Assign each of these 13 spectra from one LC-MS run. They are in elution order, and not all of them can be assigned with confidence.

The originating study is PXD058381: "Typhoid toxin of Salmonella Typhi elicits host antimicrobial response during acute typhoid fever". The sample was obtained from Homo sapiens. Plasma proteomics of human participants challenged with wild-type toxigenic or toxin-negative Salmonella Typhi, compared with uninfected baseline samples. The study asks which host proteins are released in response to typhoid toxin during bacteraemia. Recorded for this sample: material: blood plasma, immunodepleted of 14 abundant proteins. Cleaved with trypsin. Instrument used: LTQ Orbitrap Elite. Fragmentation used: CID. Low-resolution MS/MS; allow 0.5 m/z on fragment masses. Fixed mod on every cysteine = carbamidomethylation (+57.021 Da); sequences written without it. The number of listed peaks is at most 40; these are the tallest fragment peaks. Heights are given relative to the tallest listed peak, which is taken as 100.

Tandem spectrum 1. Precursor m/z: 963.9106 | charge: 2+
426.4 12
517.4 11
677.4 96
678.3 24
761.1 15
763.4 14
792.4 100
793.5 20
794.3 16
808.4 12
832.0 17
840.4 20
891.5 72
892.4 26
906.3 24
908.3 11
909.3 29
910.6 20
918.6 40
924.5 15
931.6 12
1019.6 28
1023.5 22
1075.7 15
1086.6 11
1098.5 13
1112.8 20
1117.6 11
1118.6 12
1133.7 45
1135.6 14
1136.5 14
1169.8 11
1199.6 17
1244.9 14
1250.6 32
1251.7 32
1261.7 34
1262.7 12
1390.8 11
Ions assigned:
m/z 517.4: y4
m/z 677.4: y5
m/z 678.3: y5+i
m/z 792.4: y6
m/z 793.5: y6+i
m/z 794.3: b6
m/z 840.4: y13^2
m/z 891.5: y7
m/z 892.4: y7+i
m/z 908.3: b7
m/z 1019.6: y8
m/z 1118.6: b9-NH3
m/z 1133.7: y9
m/z 1135.6: b9
m/z 1250.6: b10
m/z 1251.7: b10+i
m/z 1261.7: y10
m/z 1262.7: y10+i
m/z 1390.8: y11
First choice: SCCEEQNKVN(deam)CLQTR
Probability: 0.98

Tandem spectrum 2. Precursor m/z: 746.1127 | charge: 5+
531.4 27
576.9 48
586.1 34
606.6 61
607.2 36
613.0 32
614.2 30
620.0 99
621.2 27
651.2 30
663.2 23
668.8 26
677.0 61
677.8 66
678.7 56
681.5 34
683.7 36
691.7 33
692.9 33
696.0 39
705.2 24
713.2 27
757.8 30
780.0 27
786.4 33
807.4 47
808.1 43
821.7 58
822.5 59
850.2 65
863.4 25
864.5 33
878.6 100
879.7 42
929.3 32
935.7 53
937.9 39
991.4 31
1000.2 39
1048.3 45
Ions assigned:
m/z 531.4: y9^2
m/z 677.8: b11^2
m/z 807.4: b13^2
m/z 864.5: b14^2
m/z 878.6: y15^2
m/z 929.3: b15^2
First choice: NCETHKDDQLICVNEN(deam)GGCEQYCSDHTGTKR
Probability: 0.65
Lower-ranked matches: NCETHKDDQLICVNENGGCEQ(deam)YCSDHTGTKR (0.15); none of these (0.20)
Positional isomers that this scan does not fully resolve.

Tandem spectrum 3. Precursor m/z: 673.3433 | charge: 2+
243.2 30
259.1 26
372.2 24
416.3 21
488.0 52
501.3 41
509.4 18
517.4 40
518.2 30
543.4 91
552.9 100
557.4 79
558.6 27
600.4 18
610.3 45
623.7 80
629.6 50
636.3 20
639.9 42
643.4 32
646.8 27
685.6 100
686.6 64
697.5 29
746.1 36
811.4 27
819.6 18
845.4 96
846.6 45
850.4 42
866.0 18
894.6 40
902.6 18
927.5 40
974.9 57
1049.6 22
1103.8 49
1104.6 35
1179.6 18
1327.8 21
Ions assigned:
m/z 243.2: b2
m/z 372.2: b3
m/z 416.3: y3
m/z 488.0: y8^2
m/z 501.3: b4
m/z 517.4: y4
m/z 600.4: b10^2
m/z 685.6: y6
m/z 811.4: b7-H2O
m/z 845.4: y7
m/z 846.6: y7+i
m/z 1103.8: y9
m/z 1104.6: y9+i
First choice: LEEECPATLRK
Probability: 0.99

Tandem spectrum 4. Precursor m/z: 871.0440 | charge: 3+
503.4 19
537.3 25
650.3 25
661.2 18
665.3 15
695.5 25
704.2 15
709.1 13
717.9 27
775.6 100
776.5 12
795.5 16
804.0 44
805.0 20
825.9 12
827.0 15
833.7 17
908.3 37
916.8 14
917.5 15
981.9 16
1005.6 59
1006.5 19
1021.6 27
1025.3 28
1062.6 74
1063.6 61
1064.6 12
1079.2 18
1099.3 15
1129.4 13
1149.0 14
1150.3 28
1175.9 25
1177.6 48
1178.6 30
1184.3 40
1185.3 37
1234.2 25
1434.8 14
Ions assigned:
m/z 503.4: y8^2
m/z 537.3: y4
m/z 650.3: y5
m/z 661.2: b12^2
m/z 709.1: b13-H2O^2
m/z 717.9: b13^2
m/z 775.6: b14^2
m/z 804.0: b15^2
m/z 908.3: y7
m/z 916.8: y16^2 or b17^2
m/z 917.5: b8
m/z 1005.6: y8
m/z 1006.5: y8+i
m/z 1025.3: y18^2
m/z 1062.6: y9
m/z 1063.6: y9+i
m/z 1149.0: y20^2
m/z 1177.6: y10
m/z 1178.6: y10+i
m/z 1184.3: y21^2
m/z 1434.8: b13
First choice: DKATFGCHD(-h2o)GYSLDGPEEIECTK
Probability: 0.55
Lower-ranked matches: DKATFGCHDGYS(-h2o)LDGPEEIECTK (0.20); DKAT(-h2o)FGCHDGYSLDGPEEIECTK (0.15); none of these (0.10)
Positional isomers that this scan does not fully resolve.

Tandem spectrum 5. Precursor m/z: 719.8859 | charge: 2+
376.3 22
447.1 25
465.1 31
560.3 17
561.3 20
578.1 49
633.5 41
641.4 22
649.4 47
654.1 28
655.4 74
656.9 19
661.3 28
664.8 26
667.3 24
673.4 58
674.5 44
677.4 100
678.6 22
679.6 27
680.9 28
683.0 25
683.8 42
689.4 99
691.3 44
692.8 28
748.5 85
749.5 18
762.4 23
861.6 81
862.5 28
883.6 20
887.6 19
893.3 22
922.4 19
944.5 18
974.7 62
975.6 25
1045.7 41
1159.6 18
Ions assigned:
m/z 376.3: y3
m/z 465.1: b4
m/z 560.3: b5-H2O
m/z 561.3: b5-NH3
m/z 649.4: y12^2
m/z 673.4: b6-H2O
m/z 677.4: y6
m/z 678.6: y6+i
m/z 691.3: b6
m/z 748.5: y7
m/z 749.5: y7+i
m/z 762.4: b7
m/z 861.6: y8
m/z 862.5: y8+i
m/z 944.5: b9-H2O
m/z 974.7: y9
m/z 975.6: y9+i
m/z 1045.7: y10
m/z 1159.6: y11
First choice: (fo)-NHNALLASLTTQK
Probability: 0.85
Lower-ranked matches: none of these (0.15)

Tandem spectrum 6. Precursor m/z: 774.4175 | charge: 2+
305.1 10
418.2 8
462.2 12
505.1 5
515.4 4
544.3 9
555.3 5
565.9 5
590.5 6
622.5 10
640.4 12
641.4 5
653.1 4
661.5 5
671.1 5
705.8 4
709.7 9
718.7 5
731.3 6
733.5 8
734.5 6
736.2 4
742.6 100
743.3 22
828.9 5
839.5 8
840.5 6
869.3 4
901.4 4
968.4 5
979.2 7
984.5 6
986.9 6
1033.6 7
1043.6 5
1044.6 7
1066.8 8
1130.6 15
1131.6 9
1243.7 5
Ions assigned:
m/z 305.1: b2
m/z 505.1: b4
m/z 515.4: y5
m/z 544.3: b5-H2O
m/z 622.5: y12^2
m/z 709.7: b6
m/z 839.5: y8
m/z 968.4: y9-H2O
m/z 1033.6: b9
m/z 1043.6: y10
m/z 1130.6: y11 or b10
m/z 1243.7: y12
First choice: (fo)-IYISGM(ox)APRPSLAK
Probability: 0.85
Lower-ranked matches: none of these (0.15)

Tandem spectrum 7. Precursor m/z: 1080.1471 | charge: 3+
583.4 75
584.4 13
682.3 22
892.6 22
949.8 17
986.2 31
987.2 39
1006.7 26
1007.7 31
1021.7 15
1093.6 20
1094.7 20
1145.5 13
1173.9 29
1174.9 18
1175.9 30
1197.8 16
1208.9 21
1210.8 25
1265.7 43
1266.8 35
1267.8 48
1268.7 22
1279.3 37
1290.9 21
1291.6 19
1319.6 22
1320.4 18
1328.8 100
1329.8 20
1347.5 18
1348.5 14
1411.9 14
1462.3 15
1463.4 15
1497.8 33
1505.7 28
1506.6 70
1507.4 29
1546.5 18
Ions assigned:
m/z 583.4: y4
m/z 584.4: y4+i
m/z 682.3: y5
m/z 892.6: y7
m/z 949.8: y8
m/z 986.2: y19^2
m/z 987.2: b19^2
m/z 1006.7: y9
m/z 1021.7: y20^2
m/z 1093.6: y10
m/z 1173.9: b24^2
m/z 1210.8: y24^2
m/z 1265.7: y12
m/z 1266.8: y12+i
m/z 1267.8: b12
m/z 1268.7: b12+i
m/z 1290.9: y25^2
m/z 1347.5: y26^2
m/z 1411.9: y27^2
m/z 1462.3: y28^2
m/z 1505.7: y29^2
m/z 1546.5: b30^2
First choice: VQSTELCAGHLAGGTDSCQGDSGGPLVCFEK picked at isotope +1
Probability: 0.45
Lower-ranked matches: VQ(deam)STELCAGHLAGGTDSCQGDSGGPLVCFEK (0.20); VQSTELCAGHLAGGTDSCQ(deam)GDSGGPLVCFEK (0.15); none of these (0.20)

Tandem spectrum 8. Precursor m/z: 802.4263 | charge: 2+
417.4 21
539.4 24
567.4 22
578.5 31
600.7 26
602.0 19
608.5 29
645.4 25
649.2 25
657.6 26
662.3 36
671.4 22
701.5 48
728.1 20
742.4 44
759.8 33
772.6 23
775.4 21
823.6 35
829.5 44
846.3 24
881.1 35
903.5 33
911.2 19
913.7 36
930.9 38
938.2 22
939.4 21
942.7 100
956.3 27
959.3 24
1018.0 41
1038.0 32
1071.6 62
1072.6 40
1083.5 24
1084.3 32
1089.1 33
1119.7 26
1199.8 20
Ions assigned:
m/z 417.4: y4
m/z 600.7: y11^2
m/z 645.4: b5-NH3
m/z 657.6: y12^2
m/z 662.3: b5
m/z 701.5: y7
m/z 775.4: b6
m/z 829.5: y8
m/z 903.5: b7
m/z 942.7: y9
m/z 1071.6: y10
m/z 1072.6: y10+i
m/z 1199.8: y11
First choice: (fo)-YVNKEIQNAVNGVK
Probability: 0.75
Lower-ranked matches: none of these (0.25)

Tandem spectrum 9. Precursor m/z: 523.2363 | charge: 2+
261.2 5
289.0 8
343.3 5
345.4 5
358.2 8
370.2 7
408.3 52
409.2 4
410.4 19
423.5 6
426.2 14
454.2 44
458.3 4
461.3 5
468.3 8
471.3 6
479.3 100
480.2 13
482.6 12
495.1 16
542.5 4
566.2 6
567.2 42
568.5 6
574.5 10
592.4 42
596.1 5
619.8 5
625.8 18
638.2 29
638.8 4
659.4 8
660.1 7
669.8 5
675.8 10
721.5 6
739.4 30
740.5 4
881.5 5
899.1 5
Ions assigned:
m/z 408.3: y3
m/z 409.2: y3+i
m/z 426.2: a3
m/z 454.2: b3
m/z 461.3: y4-H2O
m/z 479.3: y4
m/z 480.2: y4+i
m/z 567.2: b4
m/z 592.4: y5
m/z 638.2: b5
m/z 739.4: y6 or b6
m/z 881.5: b7-H2O
First choice: (fo)-DYFIATCK
Probability: 0.90

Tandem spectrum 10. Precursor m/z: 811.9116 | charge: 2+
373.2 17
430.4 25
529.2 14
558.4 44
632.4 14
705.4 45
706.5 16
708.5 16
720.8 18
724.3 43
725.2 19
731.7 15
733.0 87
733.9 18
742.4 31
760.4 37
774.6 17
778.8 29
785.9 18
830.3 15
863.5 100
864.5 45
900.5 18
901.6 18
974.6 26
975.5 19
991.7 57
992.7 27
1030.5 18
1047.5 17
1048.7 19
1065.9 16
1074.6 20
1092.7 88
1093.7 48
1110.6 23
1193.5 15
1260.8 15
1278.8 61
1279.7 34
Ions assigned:
m/z 373.2: y3
m/z 430.4: y4
m/z 558.4: y6
m/z 632.4: b6
m/z 705.4: y7
m/z 706.5: y7+i
m/z 733.0: y14^2
m/z 742.4: b7-H2O
m/z 760.4: b7
m/z 863.5: y9
m/z 864.5: y9+i
m/z 900.5: b9-H2O
m/z 974.6: y10-NH3
m/z 975.5: y10-NH3+i
m/z 991.7: y10
m/z 992.7: y10+i
m/z 1047.5: b10-H2O
m/z 1074.6: y11-H2O
m/z 1092.7: y11
m/z 1093.7: y11+i
m/z 1193.5: b12
m/z 1260.8: y13-H2O
m/z 1278.8: y13
m/z 1279.7: y13+i
First choice: TGWGETQGTFGAGLLK
Probability: 0.99

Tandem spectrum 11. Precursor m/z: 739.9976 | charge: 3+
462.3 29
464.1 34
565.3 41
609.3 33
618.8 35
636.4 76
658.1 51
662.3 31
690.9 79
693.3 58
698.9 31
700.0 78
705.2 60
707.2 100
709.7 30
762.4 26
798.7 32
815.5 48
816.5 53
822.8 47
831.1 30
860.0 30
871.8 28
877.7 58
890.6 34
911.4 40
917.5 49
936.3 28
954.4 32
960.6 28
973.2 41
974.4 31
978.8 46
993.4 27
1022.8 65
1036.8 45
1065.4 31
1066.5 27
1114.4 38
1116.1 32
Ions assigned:
m/z 462.3: b3
m/z 636.4: y5
m/z 693.3: b5
m/z 700.0: b11^2
m/z 707.2: y6
m/z 762.4: a6
m/z 871.8: b14^2
m/z 877.7: y8
m/z 936.3: b15^2
m/z 993.4: b16^2
m/z 1036.8: b17^2
m/z 1065.4: b8
First choice: (fo)-CLCACPFKFEGIACEISK
Probability: 0.90

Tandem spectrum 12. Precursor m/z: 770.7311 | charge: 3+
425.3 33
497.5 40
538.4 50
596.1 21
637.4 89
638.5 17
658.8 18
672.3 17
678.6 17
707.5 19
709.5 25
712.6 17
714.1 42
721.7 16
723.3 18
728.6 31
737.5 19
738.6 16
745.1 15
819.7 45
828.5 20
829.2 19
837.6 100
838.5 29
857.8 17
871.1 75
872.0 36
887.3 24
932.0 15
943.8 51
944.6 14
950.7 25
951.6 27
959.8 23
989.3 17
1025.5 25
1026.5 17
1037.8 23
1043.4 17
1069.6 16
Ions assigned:
m/z 425.3: y3
m/z 538.4: y4
m/z 637.4: y5
m/z 638.5: y5+i
m/z 728.6: b13-H2O^2
m/z 737.5: b13^2
m/z 828.5: b15-H2O^2
m/z 837.6: y7
m/z 838.5: y7+i
m/z 887.3: b16^2
m/z 943.8: b17^2
m/z 950.7: y8
m/z 1025.5: b9
m/z 1026.5: b9+i
m/z 1037.8: y9
First choice: E(-h2o)FSHLGKEDFTSLSLVLYSR
Probability: 0.20
Lower-ranked matches: EFS(-h2o)HLGKEDFTSLSLVLYSR (0.10); none of these (0.70)
Positional isomers that this scan does not fully resolve.

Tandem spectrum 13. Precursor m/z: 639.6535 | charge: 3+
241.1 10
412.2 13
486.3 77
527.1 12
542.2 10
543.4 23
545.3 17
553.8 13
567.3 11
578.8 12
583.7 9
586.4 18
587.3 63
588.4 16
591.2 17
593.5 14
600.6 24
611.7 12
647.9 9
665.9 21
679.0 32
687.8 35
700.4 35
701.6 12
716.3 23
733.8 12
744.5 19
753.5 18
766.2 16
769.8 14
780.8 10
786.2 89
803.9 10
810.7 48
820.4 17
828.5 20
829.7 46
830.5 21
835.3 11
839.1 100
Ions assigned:
m/z 241.1: b2
m/z 412.2: b4
m/z 486.3: y4
m/z 543.4: b5
m/z 587.3: y5
m/z 588.4: y5+i
m/z 665.9: b12^2
m/z 687.8: y12^2
m/z 700.4: y6
m/z 716.3: b13^2
m/z 753.5: y13^2
m/z 810.7: y14^2
m/z 820.4: b15-H2O^2
m/z 828.5: y7
m/z 829.7: b15^2
m/z 839.1: y15^2
First choice: (fo)-VIGNMGQTMEQLTPELK
Probability: 0.85
Lower-ranked matches: none of these (0.15)